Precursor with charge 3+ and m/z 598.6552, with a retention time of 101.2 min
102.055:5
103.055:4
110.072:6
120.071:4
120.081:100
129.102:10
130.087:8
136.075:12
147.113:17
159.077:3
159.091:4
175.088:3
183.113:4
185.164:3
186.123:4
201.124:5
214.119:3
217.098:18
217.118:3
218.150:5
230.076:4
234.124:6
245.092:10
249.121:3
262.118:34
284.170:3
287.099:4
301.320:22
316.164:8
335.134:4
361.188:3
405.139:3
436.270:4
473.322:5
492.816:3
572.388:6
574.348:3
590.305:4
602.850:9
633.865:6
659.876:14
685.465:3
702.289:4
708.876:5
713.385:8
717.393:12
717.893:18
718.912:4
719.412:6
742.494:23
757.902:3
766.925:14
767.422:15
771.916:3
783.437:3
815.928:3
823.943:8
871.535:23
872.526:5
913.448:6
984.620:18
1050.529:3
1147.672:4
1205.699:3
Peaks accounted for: y1 at 147.113, y4 at 473.322, y5 at 572.388, y6 at 685.465, y7 at 742.494, y8 at 871.535, y8++ at 436.270, y9 at 984.620, y9++ at 492.816, y10 at 1147.672, y10++ at 574.348, y11++ at 602.850, y12++ at 659.876, y13++ at 717.393, y14++ at 766.925, y15++ at 823.943, b2 at 262.118, b3 at 361.188, y1-H2O at 129.102, y1-NH3 at 130.087, y13-NH3++ at 708.876, b2-NH3 at 245.092, b15-NH3++ at 815.928, a2 at 234.124, internal NV-CO at 186.123, internal NV at 214.119, internal DN at 230.076, internal DNG at 287.099, internal NGY at 335.134, immonium E at 102.055, immonium F at 120.081, immonium Y at 136.075, y13++ iso1 at 717.893, y14++ iso1 at 767.422
Shortlist:
1. FNVDNGYLEGLVRGLK, probability 0.99
Mods: none; Elemental formula: C81H128N22O24; Cleavages seen: 13 of 15; Organism: Mus musculus

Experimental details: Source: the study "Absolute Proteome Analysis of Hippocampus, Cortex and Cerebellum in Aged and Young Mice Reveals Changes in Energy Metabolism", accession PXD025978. Species of origin: Mus musculus. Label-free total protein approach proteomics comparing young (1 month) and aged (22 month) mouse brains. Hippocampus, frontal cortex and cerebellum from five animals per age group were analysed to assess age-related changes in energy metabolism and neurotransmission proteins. Conditions of this sample: strain: C57BL/10J; extract: SDS lysate, MED FASP LysC and trypsin digest. Digest: trypsin. Instrument used: Q Exactive HF. Fragmentation used: HCD.